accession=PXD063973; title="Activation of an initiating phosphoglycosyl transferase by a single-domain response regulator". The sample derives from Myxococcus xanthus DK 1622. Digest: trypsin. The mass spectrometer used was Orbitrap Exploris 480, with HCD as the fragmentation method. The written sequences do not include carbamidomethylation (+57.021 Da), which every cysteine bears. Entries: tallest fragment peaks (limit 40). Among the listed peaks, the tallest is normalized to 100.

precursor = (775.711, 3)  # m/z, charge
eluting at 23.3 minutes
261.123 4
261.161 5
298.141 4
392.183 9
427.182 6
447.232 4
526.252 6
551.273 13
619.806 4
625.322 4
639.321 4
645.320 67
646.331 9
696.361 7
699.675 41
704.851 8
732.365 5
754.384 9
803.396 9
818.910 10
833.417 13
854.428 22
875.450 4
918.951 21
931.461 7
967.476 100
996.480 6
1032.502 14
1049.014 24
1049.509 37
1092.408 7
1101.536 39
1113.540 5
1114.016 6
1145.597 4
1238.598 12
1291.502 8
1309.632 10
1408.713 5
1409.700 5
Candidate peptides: {"VEYPEAEVVAHPECEQAVLR": "99%"}
Elemental formula: C101H157N27O34S; Calculated monoisotopic mass: 2324.1107 Da; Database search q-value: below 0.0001; Taxon: Myxococcus xanthus; Precursor neutral mass: 2324.111 Da
Peak labels:
internal YP 261.123
internal PEA 298.141
b3 392.183
internal PEAE 427.182
internal PEAEV 526.252
y9(2+) 551.273
y10(2+) 619.806
internal PEAEVV 625.322
y17(3+) 645.320
y18(3+) 699.675
y12(2+) 704.851
y13(2+) 754.384
y14(2+) 818.910
y15(2+) 854.428
y7 875.450
y16(2+) 918.951
y17(2+) 967.476
y18(2+) 1049.014
y18(2+)+i 1049.509
y9 1101.536
y19(2+) 1113.540
y10 1238.598
y11 1309.632
y12 1408.713
Probable second peptide in the scan: EAGFLTQADGISANR (2+), giving y4 447.232, y7 732.365, y9 931.461, y10 1032.502, y11 1145.597